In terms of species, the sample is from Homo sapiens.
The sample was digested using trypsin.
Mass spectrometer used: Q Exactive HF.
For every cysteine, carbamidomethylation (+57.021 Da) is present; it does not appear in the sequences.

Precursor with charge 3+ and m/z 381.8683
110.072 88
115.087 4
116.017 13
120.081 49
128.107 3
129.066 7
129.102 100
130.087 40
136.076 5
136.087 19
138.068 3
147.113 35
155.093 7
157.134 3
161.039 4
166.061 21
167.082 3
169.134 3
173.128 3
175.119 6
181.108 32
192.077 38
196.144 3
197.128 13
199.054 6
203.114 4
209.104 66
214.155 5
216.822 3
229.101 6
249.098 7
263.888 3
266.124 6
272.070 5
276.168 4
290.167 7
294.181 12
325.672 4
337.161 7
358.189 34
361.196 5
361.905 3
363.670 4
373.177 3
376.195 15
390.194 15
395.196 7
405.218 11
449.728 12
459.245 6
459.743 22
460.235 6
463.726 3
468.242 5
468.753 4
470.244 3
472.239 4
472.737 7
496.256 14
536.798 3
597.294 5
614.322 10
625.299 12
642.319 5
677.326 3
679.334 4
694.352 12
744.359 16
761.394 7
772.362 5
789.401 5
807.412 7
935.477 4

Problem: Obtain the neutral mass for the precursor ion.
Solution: That works out to 1142.583 Da: (m/z − 1.00728) × 3.

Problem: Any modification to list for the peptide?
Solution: Negative.

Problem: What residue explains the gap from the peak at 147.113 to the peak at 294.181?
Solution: The gap equals 147.068 and corresponds to phenylalanine (F), which has a residue mass of 147.068.

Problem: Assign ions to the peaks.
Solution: 147.11 [y1]; 294.18 [y2]; 290.17 [y4²⁺]; 694.35 [y5]; 358.19 [y8³⁺]; 209.10 [b2]; 337.16 [b3]; 361.20 [b6²⁺]; 129.10 [y1-H2O]; 130.09 [y1-NH3]; 276.17 [y2-H2O]; 405.22 [y3-H2O]; 677.33 [y5-NH3]; 459.25 [y7-H2O²⁺]; 459.74 [y7-NH3²⁺]; 181.11 [a2]; 376.20 [precursor-NH3³⁺]; 266.12 [internal-HQ]; 110.07 [H immonium]; 120.08 [F immonium]

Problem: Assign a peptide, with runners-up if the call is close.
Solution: AHQIDREFK
Estimated probability: 99%
Not ruled out: none